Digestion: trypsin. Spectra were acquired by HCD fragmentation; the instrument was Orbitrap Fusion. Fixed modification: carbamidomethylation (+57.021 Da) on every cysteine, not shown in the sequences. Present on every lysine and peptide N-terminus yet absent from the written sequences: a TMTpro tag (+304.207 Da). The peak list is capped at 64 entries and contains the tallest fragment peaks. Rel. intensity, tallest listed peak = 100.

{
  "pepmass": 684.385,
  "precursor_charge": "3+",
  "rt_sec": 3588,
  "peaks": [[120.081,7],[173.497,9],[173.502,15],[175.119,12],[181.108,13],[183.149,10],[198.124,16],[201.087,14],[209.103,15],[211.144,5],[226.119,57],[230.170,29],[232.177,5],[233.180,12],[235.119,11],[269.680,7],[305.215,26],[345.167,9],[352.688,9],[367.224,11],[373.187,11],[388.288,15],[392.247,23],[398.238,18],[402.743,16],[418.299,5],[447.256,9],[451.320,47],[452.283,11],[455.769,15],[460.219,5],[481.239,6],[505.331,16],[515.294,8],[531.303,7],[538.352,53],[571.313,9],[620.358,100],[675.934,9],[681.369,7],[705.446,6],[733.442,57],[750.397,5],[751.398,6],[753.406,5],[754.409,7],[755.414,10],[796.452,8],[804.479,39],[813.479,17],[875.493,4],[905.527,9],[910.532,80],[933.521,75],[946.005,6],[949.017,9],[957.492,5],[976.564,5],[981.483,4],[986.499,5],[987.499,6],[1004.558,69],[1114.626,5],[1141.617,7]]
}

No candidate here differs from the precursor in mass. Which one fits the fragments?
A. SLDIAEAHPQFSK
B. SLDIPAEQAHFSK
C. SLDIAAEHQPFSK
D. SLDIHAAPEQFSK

Result: A, SLDIAEAHPQFSK.

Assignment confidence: 99%
Matched peaks: 451.320 y1; 538.352 y2; 269.680 y2 2+; 813.479 y4; 910.532 y5; 455.769 y5 2+; 392.247 b1; 505.331 b2; 620.358 b3; 733.442 b4; 804.479 b5; 933.521 b6; 1004.558 b7; 1141.617 b8; 571.313 b8 2+; 796.452 y4-NH3; 398.238 y4-H2O 2+; 447.256 y5-NH3 2+; 515.294 y6-H2O 2+; 705.446 a4; 905.527 a6; 976.564 a7; 181.108 AH-CO internal; 198.124 PQ-CO internal; 201.087 AE internal; 209.103 AH internal; 226.119 PQ internal; 235.119 HP internal; 373.187 PQF internal; 460.219 PQFS internal; 120.081 imm F; 305.215 tag ion